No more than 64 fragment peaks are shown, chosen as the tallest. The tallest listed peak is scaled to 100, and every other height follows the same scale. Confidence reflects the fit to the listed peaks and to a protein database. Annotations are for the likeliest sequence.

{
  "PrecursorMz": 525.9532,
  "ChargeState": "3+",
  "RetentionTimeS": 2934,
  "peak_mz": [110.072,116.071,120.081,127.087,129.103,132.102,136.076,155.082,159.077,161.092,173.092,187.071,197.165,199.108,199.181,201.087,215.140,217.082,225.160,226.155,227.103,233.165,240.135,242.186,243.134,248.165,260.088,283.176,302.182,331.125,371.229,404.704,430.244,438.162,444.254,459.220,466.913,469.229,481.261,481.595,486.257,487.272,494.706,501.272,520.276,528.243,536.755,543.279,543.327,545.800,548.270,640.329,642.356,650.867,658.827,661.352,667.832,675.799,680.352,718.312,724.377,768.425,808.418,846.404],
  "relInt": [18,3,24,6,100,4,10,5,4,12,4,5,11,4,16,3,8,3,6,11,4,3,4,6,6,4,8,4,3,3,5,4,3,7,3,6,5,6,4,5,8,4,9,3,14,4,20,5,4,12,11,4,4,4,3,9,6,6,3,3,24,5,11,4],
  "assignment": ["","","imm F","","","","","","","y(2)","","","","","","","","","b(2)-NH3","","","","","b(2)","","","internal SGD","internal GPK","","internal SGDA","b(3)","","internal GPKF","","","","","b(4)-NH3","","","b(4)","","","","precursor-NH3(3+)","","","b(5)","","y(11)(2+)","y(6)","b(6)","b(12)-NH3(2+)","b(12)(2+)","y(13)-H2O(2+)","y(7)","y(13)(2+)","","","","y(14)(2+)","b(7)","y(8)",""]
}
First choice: KLEDGPKFLKSGDAA - near certain, 99%
Elemental formula: C70H114N18O23
Mass error: +4.7 ppm
Order taken from the database: K10-G12

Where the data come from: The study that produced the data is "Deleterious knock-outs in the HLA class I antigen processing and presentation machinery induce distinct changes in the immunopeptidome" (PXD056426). Sample: Homo sapiens. Recorded for this sample: strain: HAP1; material: cultured cells; extract: HLA class I immunopeptides (W6/32 immunoprecipitation). Protease treatment was omitted before the peptides were measured. Instrument: Q Exactive HF (fragmentation by HCD).